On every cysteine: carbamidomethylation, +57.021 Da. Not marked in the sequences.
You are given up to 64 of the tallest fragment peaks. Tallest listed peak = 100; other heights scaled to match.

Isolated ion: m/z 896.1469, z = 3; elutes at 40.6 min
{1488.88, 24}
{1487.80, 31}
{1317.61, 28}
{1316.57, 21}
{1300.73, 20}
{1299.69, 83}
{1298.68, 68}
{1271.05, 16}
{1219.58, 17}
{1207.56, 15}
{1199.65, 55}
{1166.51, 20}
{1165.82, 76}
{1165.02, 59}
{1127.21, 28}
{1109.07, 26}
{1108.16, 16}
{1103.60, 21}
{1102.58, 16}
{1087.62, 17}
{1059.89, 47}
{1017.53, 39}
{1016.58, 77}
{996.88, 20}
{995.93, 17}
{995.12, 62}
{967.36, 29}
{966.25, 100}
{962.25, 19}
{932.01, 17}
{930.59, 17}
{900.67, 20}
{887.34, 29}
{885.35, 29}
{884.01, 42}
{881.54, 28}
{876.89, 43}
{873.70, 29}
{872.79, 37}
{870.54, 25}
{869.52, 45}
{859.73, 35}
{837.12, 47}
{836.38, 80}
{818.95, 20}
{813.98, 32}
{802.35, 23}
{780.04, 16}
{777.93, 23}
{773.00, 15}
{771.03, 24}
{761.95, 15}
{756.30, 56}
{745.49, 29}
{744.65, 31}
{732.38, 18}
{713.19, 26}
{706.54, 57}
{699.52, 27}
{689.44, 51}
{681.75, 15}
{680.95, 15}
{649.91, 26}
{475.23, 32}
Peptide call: KQKIEGSEPTTPFNLFIGNLNPNK
Match probability: 90%
Modified residues: none; Monoisotopic mass: 2685.4126 Da; Precursor mass error: +2.3 ppm; Bond coverage: 7 of 23; Source protein: Nucleolin (Ncl, P13383); Residues: 299-322; Organism: Rattus norvegicus; Precursor neutral mass: 2685.419 Da; Stretches of unproven order: K1-T11, P12-L15, N19-L20, P22-K24
What each peak is:
{1488.88, 24} <y13 13C>
{1487.80, 31} <y13>
{1317.61, 28} <unassigned>
{1316.57, 21} <unassigned>
{1300.73, 20} <unassigned>
{1299.69, 83} <unassigned>
{1298.68, 68} <unassigned>
{1271.05, 16} <unassigned>
{1219.58, 17} <unassigned>
{1207.56, 15} <unassigned>
{1199.65, 55} <b11>
{1166.51, 20} <unassigned>
{1165.82, 76} <unassigned>
{1165.02, 59} <b21 2+>
{1127.21, 28} <unassigned>
{1109.07, 26} <unassigned>
{1108.16, 16} <b20 2+>
{1103.60, 21} <unassigned>
{1102.58, 16} <unassigned>
{1087.62, 17} <unassigned>
{1059.89, 47} <unassigned>
{1017.53, 39} <y9 13C>
{1016.58, 77} <y9>
{996.88, 20} <unassigned>
{995.93, 17} <unassigned>
{995.12, 62} <unassigned>
{967.36, 29} <unassigned>
{966.25, 100} <b17 2+>
{962.25, 19} <unassigned>
{932.01, 17} <unassigned>
{930.59, 17} <unassigned>
{900.67, 20} <b16-H2O 2+ or b8>
{887.34, 29} <unassigned>
{885.35, 29} <unassigned>
{884.01, 42} <unassigned>
{881.54, 28} <unassigned>
{876.89, 43} <unassigned>
{873.70, 29} <unassigned>
{872.79, 37} <unassigned>
{870.54, 25} <y8 13C>
{869.52, 45} <y8>
{859.73, 35} <unassigned>
{837.12, 47} <unassigned>
{836.38, 80} <unassigned>
{818.95, 20} <unassigned>
{813.98, 32} <unassigned>
{802.35, 23} <unassigned>
{780.04, 16} <unassigned>
{777.93, 23} <unassigned>
{773.00, 15} <unassigned>
{771.03, 24} <unassigned>
{761.95, 15} <unassigned>
{756.30, 56} <y7>
{745.49, 29} <unassigned>
{744.65, 31} <y13 2+>
{732.38, 18} <unassigned>
{713.19, 26} <unassigned>
{706.54, 57} <unassigned>
{699.52, 27} <y6>
{689.44, 51} <unassigned>
{681.75, 15} <unassigned>
{680.95, 15} <unassigned>
{649.91, 26} <unassigned>
{475.23, 32} <unassigned>

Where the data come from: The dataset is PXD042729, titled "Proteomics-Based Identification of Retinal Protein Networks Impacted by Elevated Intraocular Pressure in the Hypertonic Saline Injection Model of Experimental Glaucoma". This sample is of Rattus norvegicus origin. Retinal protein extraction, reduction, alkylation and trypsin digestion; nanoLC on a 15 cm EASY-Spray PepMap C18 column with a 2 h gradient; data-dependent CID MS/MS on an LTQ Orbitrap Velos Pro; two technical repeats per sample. The sample: strain: Brown Norway; material: retina; health: ocular hypertension; treatment: hypertonic saline episcleral vein injection; time: 3 weeks after ocular hypertension. Peptides were produced with trypsin as the protease. Instrument | LTQ Orbitrap Velos. Fragments were measured at unit resolution, so match them within 0.5 m/z.